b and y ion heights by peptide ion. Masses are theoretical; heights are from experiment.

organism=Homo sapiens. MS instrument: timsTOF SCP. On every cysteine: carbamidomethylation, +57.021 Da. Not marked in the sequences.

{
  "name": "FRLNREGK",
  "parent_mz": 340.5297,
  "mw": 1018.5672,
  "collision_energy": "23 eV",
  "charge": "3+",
  "msms": [[204.134, 45, "y2"], [344.206, 55, "b5(2+)"], [358.706, 39, "y6(2+)"], [408.727, 48, "b6(2+)"], [417.261, 33, "b3"], [436.757, 49, "y7(2+)"], [437.238, 100, "b7(2+)"], [489.278, 55, "y4"], [531.304, 25, "b4"], [603.321, 47, "y5"], [716.405, 23, "y6"], [816.448, 32, "b6"]]
}

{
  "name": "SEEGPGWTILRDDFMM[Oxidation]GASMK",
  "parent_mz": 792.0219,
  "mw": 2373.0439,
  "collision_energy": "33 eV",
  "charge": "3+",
  "msms": [[217.082, 100, "b2"], [709.317, 78, "y12(2+)"], [743.299, 59, "b7"], [771.320, 87, "y7"], [844.347, 47, "b8"], [986.460, 30, "y17(2+)"], [1014.971, 43, "y18(2+)"]]
}

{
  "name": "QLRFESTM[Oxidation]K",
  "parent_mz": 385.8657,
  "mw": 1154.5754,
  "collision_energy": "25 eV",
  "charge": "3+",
  "msms": [[294.148, 59, "y2"], [395.196, 56, "y3"], [398.251, 100, "b3"], [457.724, 88, "y7(2+)"], [482.228, 40, "y4"], [505.242, 11, "b8(2+)"], [514.266, 63, "y8(2+)"], [545.319, 13, "b4"], [611.271, 26, "y5"], [674.362, 59, "b5"], [761.394, 32, "b6"]]
}

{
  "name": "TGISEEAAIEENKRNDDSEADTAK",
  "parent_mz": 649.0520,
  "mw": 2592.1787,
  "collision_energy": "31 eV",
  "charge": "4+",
  "msms": [[272.160, 33, "b3"], [319.198, 29, "y3"], [505.262, 36, "y5"], [611.271, 56, "y11(2+)"], [617.278, 32, "b6"], [675.318, 39, "y12(2+)"], [721.336, 61, "y7"], [732.340, 20, "y13(2+)"], [796.861, 69, "y14(2+)"], [821.905, 100, "b15(2+)"], [836.363, 44, "y8"], [861.382, 52, "y15(2+)"], [917.924, 44, "y16(2+)"], [953.443, 35, "y17(2+)"], [988.961, 31, "y18(2+)"], [1053.483, 49, "y19(2+)"]]
}

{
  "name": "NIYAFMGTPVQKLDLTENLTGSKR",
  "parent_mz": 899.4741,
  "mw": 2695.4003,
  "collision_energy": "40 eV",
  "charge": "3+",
  "msms": [[228.134, 45, "b2"], [391.198, 22, "b3"], [462.235, 86, "b4"], [548.315, 25, "y5"], [661.399, 30, "y6"], [740.344, 46, "b6"], [775.442, 41, "y7"], [789.903, 42, "b14(2+)"], [801.944, 57, "y14(2+)"], [846.445, 95, "b15(2+)"], [896.969, 52, "b16(2+)"], [898.413, 40, "b8"], [900.005, 13, "y16(2+)"], [904.485, 38, "y8"], [950.529, 39, "y17(2+)"], [979.039, 64, "y18(2+)"], [1044.560, 33, "y19(2+)"], [1118.616, 42, "y10"], [1153.612, 29, "y21(2+)"], [1154.088, 100, "b21(2+)"], [1346.727, 19, "y12"]]
}

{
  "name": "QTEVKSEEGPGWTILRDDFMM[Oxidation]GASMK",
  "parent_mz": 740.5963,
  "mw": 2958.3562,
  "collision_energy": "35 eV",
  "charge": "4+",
  "msms": [[365.185, 70, "y3"], [458.225, 81, "b4"], [493.244, 52, "y5"], [664.810, 100, "b12(2+)"], [709.317, 61, "y12(2+)"], [765.859, 83, "y13(2+)"], [771.320, 62, "y7"], [816.383, 63, "y14(2+)"], [937.934, 76, "y16(2+)"], [1014.971, 99, "y18(2+)"], [1021.495, 27, "b18(2+)"]]
}